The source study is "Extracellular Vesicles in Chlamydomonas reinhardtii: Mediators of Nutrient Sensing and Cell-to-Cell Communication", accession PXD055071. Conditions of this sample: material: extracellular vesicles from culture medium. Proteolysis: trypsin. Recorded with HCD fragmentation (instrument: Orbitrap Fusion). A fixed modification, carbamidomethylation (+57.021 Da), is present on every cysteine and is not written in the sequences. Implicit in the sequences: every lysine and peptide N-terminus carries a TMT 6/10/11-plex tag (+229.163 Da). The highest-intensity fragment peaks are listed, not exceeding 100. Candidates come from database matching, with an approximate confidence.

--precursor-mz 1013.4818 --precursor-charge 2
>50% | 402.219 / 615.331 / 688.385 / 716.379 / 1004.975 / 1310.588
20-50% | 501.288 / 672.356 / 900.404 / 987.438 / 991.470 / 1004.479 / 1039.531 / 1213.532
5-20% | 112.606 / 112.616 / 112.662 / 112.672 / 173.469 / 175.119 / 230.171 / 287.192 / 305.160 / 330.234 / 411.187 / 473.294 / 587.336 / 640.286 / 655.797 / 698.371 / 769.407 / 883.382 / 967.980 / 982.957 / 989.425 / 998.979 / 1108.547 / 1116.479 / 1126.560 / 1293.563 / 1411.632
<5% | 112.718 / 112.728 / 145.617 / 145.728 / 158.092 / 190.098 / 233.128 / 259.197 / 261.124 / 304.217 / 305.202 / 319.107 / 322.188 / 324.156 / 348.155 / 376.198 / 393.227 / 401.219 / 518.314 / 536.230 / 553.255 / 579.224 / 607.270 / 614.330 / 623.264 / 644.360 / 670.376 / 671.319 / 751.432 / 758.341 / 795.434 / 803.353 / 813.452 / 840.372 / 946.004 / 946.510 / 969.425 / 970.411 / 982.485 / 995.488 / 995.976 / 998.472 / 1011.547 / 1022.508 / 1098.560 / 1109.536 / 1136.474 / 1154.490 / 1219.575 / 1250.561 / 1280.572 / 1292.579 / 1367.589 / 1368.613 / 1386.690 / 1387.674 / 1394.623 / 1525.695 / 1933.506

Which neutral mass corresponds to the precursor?
The expression (m/z − 1.00728) × 2 evaluates to 2024.949 Da.

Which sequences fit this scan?
GDVNTPPESPYSCAFR, probability 0.99

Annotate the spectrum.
[(1310.588, "y11"), (716.379, "b5"), (402.219, "b2"), (615.331, "b4"), (1004.975, "precursor-NH3²⁺"), (688.385, "a5"), (987.438, "y8"), (1004.479, "precursor-H2O²⁺"), (501.288, "b3"), (1213.532, "y10"), (900.404, "y7"), (1039.531, "b8"), (1126.560, "b9"), (230.171, "whole tag"), (175.119, "y1"), (698.371, "b5-H2O"), (1411.632, "y12"), (1293.563, "y11-NH3"), (587.336, "a4"), (473.294, "a3"), (655.797, "y11²⁺"), (287.192, "b1"), (883.382, "y7-NH3"), (1116.479, "y9"), (305.160, "y2-NH3"), (1108.547, "b9-H2O"), (640.286, "y5"), (411.187, "internal PPES"), (553.255, "y4"), (1109.536, "b9-NH3"), (393.227, "y3"), (1292.579, "y11-H2O"), (970.411, "y8-NH3"), (322.188, "y2"), (1098.560, "a9"), (158.092, "y1-NH3"), (623.264, "y5-NH3"), (1022.508, "b8-NH3"), (536.230, "y4-NH3"), (376.198, "y3-NH3"), (324.156, "internal PPE"), (348.155, "internal SPY"), (579.224, "internal PYSCA"), (803.353, "y6"), (233.128, "internal PY-CO"), (319.107, "internal SCA"), (259.197, "a1"), (969.425, "y8-H2O"), (261.124, "internal PY"), (607.270, "y10²⁺")]

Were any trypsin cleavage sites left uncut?
Missed sites: 0.

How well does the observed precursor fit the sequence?
That is an error of +1.3 ppm, since the calculated m/z is 1013.4805.

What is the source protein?
SRCR domain-containing protein (CHLRE_10g458800v5, A8I0W3), residues 228 to 243.

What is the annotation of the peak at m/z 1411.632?
That's y12 at m/z 1411.632, in other words the last 12 residues (TPPESPYSCAFR), charge 1+.